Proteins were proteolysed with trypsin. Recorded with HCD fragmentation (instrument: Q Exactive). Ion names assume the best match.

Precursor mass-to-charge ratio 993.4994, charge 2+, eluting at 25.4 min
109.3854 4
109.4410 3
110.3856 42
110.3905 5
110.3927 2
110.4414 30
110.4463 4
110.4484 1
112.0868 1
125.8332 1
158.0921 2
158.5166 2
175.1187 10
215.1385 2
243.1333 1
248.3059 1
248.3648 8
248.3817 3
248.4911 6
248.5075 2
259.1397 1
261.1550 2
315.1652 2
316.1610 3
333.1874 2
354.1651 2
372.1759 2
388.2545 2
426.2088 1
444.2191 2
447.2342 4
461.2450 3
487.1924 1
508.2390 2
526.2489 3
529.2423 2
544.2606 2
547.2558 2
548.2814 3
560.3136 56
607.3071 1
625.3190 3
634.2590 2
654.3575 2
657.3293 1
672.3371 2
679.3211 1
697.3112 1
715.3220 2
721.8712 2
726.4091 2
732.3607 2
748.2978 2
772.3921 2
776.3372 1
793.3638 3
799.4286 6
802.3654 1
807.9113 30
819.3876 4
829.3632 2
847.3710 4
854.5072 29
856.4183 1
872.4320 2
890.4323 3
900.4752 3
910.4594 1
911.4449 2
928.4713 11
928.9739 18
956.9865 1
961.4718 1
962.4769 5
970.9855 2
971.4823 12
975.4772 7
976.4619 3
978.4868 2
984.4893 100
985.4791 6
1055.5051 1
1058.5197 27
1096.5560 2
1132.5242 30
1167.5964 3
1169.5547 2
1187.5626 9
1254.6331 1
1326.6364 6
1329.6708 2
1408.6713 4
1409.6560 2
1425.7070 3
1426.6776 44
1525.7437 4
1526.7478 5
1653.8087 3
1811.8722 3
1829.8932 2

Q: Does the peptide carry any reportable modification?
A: Modifications to report: none.

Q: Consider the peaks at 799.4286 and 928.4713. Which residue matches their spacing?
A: The step is 129.0427; glutamate (E) has residue mass 129.0426 and matches it.

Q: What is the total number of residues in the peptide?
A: It has 19 residues.

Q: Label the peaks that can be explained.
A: y1 at 175.1187 | y3 at 333.1874 | y4 at 461.2450 | y5 at 560.3136 | y7 at 732.3607 | y8 at 819.3876 | y9 at 890.4323 | y10 at 961.4718 | y11 at 1058.5197 | y12 at 1187.5626 | y13²⁺ at 672.3371 | y14²⁺ at 721.8712 | y15²⁺ at 772.3921 | y16²⁺ at 807.9113 | y17²⁺ at 872.4320 | y18²⁺ at 928.9739 | b2 at 243.1333 | b3 at 372.1759 | b5 at 544.2606 | b7 at 799.4286 | b8 at 928.4713 | b10 at 1096.5560 | b11 at 1167.5964 | b12 at 1254.6331 | b14 at 1426.6776 | b15 at 1525.7437 | b16 at 1653.8087 | b18 at 1811.8722 | y1-NH3 at 158.0921 | y2-NH3 at 259.1397 | y3-NH3 at 316.1610 | y4-NH3 at 444.2191 | y6-H2O at 657.3293 | y8-NH3 at 802.3654 | y12-H2O at 1169.5547 | y13-NH3 at 1326.6364 | y14-NH3 at 1425.7070 | y15-NH3 at 1526.7478 | b3-H2O at 354.1651 | b5-H2O at 526.2489 | b6-H2O at 625.3190 | b8-H2O at 910.4594 | b8-NH3 at 911.4449 | b14-H2O at 1408.6713 | b14-NH3 at 1409.6560 | a2 at 215.1385 | a8 at 900.4752 | prec-H2O²⁺ at 984.4893 | Imm-R-NH3 at 112.0868

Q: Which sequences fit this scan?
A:
#1 ELEATVREPAASGDVQGTR [0.99]